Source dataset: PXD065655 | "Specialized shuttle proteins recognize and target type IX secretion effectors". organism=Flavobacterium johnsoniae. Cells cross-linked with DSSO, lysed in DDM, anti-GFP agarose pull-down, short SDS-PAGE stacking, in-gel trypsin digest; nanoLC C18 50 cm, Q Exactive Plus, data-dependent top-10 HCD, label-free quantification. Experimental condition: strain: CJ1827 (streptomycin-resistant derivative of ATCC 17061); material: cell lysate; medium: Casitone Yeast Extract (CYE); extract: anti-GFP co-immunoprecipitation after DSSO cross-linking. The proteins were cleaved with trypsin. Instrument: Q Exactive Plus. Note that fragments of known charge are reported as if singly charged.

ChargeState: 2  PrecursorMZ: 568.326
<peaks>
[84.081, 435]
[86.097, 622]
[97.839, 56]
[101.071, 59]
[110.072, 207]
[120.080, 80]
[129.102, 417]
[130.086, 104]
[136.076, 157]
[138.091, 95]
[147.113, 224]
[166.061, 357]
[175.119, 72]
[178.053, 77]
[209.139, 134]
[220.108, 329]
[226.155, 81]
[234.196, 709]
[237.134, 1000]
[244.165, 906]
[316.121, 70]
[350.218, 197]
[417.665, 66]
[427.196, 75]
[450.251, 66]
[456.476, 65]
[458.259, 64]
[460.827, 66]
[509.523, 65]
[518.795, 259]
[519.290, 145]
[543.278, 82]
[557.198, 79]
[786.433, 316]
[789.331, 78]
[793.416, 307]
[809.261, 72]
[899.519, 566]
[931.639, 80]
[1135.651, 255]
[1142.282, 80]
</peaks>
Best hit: VHITNIDVPK (99%)
Modifications: none
Formula: C51H86N14O15
Calculated monoisotopic mass: 1134.6397 Da
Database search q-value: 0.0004
Precursor neutral mass: 1134.637 Da
Ion assignments:
<peaks>
[84.081, 435] "K-17 immonium"
[86.097, 622] "L/I immonium"
[97.839, 56] "?"
[101.071, 59] "?"
[110.072, 207] "H immonium"
[120.080, 80] "?"
[129.102, 417] "y1-18"
[130.086, 104] "y1-17"
[136.076, 157] "?"
[138.091, 95] "?"
[147.113, 224] "y1"
[166.061, 357] "?"
[175.119, 72] "?"
[178.053, 77] "?"
[209.139, 134] "a2"
[220.108, 329] "?"
[226.155, 81] "y2-18"
[234.196, 709] "?"
[237.134, 1000] "b2"
[244.165, 906] "y2"
[316.121, 70] "?"
[350.218, 197] "b3"
[417.665, 66] "?"
[427.196, 75] "?"
[450.251, 66] "?"
[456.476, 65] "?"
[458.259, 64] "y4"
[460.827, 66] "?"
[509.523, 65] "?"
[518.795, 259] "y9^2"
[519.290, 145] "?"
[543.278, 82] "?"
[557.198, 79] "?"
[786.433, 316] "y7"
[789.331, 78] "?"
[793.416, 307] "b7"
[809.261, 72] "?"
[899.519, 566] "y8"
[931.639, 80] "?"
[1135.651, 255] "precursor"
[1142.282, 80] "?"
</peaks>